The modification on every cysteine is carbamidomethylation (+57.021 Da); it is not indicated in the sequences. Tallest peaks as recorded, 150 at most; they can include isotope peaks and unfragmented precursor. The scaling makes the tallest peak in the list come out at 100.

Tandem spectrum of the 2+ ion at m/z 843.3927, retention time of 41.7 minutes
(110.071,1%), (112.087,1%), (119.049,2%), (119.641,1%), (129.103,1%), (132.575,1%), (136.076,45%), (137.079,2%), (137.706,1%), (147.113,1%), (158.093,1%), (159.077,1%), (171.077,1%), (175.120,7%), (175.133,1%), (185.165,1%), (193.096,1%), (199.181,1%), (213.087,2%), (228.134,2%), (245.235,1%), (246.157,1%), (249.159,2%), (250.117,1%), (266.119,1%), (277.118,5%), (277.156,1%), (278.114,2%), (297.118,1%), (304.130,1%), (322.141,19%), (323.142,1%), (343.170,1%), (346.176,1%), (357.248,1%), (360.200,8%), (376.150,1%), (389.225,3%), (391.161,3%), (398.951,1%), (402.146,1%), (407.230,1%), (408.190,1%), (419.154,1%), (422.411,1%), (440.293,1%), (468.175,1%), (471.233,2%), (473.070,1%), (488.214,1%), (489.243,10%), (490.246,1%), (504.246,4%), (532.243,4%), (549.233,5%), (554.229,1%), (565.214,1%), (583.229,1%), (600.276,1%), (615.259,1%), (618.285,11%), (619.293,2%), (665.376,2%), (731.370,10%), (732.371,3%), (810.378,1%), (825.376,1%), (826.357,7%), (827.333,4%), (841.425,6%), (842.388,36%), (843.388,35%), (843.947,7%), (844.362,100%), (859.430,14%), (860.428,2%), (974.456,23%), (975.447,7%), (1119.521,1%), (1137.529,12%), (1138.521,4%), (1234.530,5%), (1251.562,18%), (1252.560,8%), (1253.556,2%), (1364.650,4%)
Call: TGYINYDQLEENAR, secure, 99%
Chemical formula: C72H108N20O27; Calculated mass: 1684.7693 Da; Precursor mass error: +0.9 ppm; Matched intensity: 47%; Bonds covered: 12 of 13; Protein's organism: Homo sapiens; Measured neutral mass: 1684.771 Da; Residues the ladder does not order: T1-G2
Marked peaks:
- 175.12: y1
- 246.16: y2
- 360.20: y3
- 489.24: y4
- 618.29: y5
- 731.37: y6
- 859.43: y7
- 974.46: y8
- 1137.53: y9
- 1251.56: y10
- 1364.65: y11
- 159.08: b2
- 322.14: b3
- 158.09: y1-NH3
- 343.17: y3-NH3
- 471.23: y4-H2O
- 600.28: y5-H2O
- 841.43: y7-H2O
- 1234.53: y10-NH3
- 304.13: b3-H2O
- 532.24: b5-NH3
- 228.13: internal-IN
- 249.16: internal-YI-CO
- 250.12: internal-NY-CO
- 277.16: internal-YI
- 278.11: internal-NY
- 112.09: imm R-NH3
- 136.08: imm Y
- 137.08: imm Y M+1
- 323.14: b3 M+1
- 490.25: y4 M+1
- 619.29: y5 M+1
- 732.37: y6 M+1
- 860.43: y7 M+1
- 1252.56: y10 M+1
- 1253.56: y10 M+2

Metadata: The sample material stems from Homo sapiens. Precursor fragmentation: HCD.